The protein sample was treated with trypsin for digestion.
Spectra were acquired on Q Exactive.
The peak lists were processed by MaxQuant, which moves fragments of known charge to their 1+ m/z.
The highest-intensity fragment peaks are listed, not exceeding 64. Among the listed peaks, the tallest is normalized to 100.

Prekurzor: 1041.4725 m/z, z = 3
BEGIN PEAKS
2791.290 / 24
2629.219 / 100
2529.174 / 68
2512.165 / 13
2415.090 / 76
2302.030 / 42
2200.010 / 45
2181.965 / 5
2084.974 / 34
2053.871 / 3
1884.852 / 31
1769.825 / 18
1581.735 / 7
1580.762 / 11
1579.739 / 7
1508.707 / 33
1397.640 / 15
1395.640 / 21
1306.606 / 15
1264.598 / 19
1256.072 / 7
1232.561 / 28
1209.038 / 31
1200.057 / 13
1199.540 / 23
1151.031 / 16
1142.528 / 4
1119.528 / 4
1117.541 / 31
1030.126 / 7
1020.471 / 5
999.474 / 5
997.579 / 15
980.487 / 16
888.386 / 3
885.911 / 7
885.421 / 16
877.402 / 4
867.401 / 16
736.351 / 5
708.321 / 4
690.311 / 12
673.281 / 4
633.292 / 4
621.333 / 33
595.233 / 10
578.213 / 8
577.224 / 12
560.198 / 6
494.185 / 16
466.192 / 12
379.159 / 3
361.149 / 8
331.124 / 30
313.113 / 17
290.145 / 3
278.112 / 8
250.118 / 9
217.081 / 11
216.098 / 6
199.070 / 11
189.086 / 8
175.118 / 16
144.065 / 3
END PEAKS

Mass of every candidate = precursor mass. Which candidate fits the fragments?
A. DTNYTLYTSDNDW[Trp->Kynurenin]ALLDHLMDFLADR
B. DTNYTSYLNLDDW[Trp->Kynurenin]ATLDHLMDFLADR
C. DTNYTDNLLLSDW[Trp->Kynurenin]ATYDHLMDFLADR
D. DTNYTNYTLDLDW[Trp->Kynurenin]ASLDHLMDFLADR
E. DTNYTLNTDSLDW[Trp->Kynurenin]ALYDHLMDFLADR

Option: E; peptide: DTNYTLNTDSLDW[Trp->Kynurenin]ALYDHLMDFLADR. Series b and y, matched ions: 16 for A, 14 for B, 15 for C, 14 for D and 26 for E.

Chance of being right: 90%
Fragment ions: 175.118 -> y1; 189.086 -> a2; 199.070 -> b2-H2O; 216.098 -> internal TN; 217.081 -> b2; 250.118 -> internal NY-CO; 278.112 -> internal NY; 290.145 -> y2; 313.113 -> b3-H2O; 331.124 -> b3; 361.149 -> internal TNY-H2O; 379.159 -> internal TNY; 466.192 -> a4; 494.185 -> b4; 577.224 -> b5-H2O; 578.213 -> b5-NH3; 595.233 -> b5; 621.333 -> y5; 690.311 -> b6-H2O; 708.321 -> b6; 736.351 -> y6; 867.401 -> y7; 885.421 -> y14²⁺; 980.487 -> y8; 999.474 -> y16²⁺; 1117.541 -> y9; 1142.528 -> y19-NH3²⁺; 1151.031 -> y19²⁺; 1199.540 -> y20-NH3²⁺; 1232.561 -> y10; 1256.072 -> y21-NH3²⁺; 1264.598 -> y21²⁺; 1306.606 -> y22-NH3²⁺; 1395.640 -> y11; 1508.707 -> y12; 1579.739 -> y13; 1769.825 -> y14; 1884.852 -> y15; 2084.974 -> y17; 2181.965 -> y18-H2O; 2200.010 -> y18; 2415.090 -> y20; 2629.219 -> y22